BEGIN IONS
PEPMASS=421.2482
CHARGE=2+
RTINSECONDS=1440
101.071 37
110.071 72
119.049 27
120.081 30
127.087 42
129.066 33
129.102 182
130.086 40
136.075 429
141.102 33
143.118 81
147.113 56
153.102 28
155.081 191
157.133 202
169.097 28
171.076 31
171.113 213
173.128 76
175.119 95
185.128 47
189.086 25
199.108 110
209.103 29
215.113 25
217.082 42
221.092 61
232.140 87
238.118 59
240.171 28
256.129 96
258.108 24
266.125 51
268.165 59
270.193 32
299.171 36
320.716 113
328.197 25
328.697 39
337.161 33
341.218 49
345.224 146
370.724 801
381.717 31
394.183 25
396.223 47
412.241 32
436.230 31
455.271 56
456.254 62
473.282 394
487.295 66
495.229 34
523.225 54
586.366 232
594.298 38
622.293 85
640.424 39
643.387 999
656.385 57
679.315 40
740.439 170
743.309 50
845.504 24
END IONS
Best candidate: TPGIQIGR
Chance of being right: 0.99
Runners-up: none
Modifications: none
Molecular formula: C36H64N12O11
Calculated monoisotopic mass: 840.4818 Da
Mass error: +0.1 ppm
Bond coverage: 7 of 7
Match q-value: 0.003
Protein match: Medium-chain specific acyl-CoA dehydrogenase, mitochondrial (ACADM, P11310)
Residues: 228-235
Termini: one end was not made by the enzyme
Order not shown by the fragments: none
Annotated peaks:
101.07,imm(Q)
127.09,int. PG-CO
155.08,int. PG
171.11,a2
175.12,y1
199.11,b2
215.11,y2-NH3
232.14,y2
238.12,b3-H2O
256.13,b3
268.17,int. PGI
299.17,int. GIQ
328.20,y3-NH3
345.22,y3
370.72,y7++
396.22,int. PGIQ
412.24,precursor-H2O++
455.27,y4-H2O
456.25,y4-NH3
473.28,y4
586.37,y5
643.39,y6
740.44,y7

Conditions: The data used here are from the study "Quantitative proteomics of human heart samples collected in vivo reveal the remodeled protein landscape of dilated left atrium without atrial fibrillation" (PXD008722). Sample source (organism): Homo sapiens. Recorded for this sample: material: right atrium biopsy; clinical group: mitral valve regurgitation; fraction: 4. The protein sample was treated with trypsin for digestion. MS2 spectra: HCD, acquired on Q Exactive.